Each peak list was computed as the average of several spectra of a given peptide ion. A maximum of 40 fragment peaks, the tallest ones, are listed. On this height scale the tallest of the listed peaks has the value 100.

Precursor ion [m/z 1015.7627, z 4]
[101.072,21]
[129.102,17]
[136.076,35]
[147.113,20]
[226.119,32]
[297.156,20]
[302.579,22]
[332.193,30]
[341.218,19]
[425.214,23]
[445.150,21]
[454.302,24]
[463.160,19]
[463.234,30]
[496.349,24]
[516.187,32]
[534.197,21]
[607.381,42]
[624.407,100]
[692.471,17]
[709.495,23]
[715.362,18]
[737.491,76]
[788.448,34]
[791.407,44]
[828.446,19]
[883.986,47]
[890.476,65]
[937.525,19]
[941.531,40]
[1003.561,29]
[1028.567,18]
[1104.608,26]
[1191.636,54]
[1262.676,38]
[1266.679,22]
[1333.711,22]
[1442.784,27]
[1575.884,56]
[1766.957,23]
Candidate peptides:
#1 LDASKAELLSYQDNNNVLDPQAQAQAASTLVNTLMGQK (good)
Modified residues: none; Formula: C172H283N49O62S; Calculated mass: 4059.0219 Da; Share of listed intensity explained: 45%; Backbone bonds with an ion: 14 of 37; Residues whose order the peaks leave open: L1-E7, Q12-Q25, A27-S28, N32-L34, G36-Q37
Explained peaks:
  101.072 imm. Q
  129.102 y1-H2O
  136.076 imm. Y
  147.113 y1
  297.156 int(PQA)
  332.193 y3
  425.214 int(PQAQ)
  463.234 y4
  715.362 b7
  791.407 y7
  828.446 b8
  890.476 y8
  941.531 b9
  1003.561 y9
  1028.567 b10
  1104.608 y10
  1191.636 b11
  1262.676 y12
  1333.711 y13

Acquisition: The sample was obtained from Escherichia coli. Fragmentation technique: HCD.